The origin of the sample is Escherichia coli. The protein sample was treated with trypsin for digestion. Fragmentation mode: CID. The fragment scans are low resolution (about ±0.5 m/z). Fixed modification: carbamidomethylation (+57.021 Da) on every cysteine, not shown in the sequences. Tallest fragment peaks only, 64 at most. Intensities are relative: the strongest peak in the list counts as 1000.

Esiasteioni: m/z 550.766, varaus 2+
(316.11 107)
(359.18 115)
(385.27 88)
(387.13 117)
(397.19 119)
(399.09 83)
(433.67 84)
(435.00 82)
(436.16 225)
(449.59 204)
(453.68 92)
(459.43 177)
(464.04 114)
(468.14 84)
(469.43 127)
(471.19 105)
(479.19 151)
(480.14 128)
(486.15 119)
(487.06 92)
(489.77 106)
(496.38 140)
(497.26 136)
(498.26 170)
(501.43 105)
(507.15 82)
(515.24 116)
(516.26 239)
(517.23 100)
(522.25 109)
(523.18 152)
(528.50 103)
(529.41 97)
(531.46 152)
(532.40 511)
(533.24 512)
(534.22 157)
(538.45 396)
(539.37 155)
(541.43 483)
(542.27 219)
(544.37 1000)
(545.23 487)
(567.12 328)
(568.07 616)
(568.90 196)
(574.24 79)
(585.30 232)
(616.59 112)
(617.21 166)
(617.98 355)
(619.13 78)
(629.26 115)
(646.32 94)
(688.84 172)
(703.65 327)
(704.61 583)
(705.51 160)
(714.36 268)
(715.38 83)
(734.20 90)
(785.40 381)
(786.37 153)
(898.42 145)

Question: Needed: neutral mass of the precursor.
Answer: Take the m/z, subtract 1.00728, multiply what remains by 2, and you get 1099.517 Da.

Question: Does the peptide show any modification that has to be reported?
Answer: None.

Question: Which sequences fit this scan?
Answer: SDIAEFQYK
How sure: 0.99

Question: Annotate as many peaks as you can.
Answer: {"316.11": "b3", "387.13": "b4", "516.26": "b5", "517.23": "b5 M+1", "541.43": "precursor-H2O 2+", "585.30": "y4", "714.36": "y5", "715.38": "y5 M+1", "785.40": "y6", "786.37": "y6 M+1", "898.42": "y7"}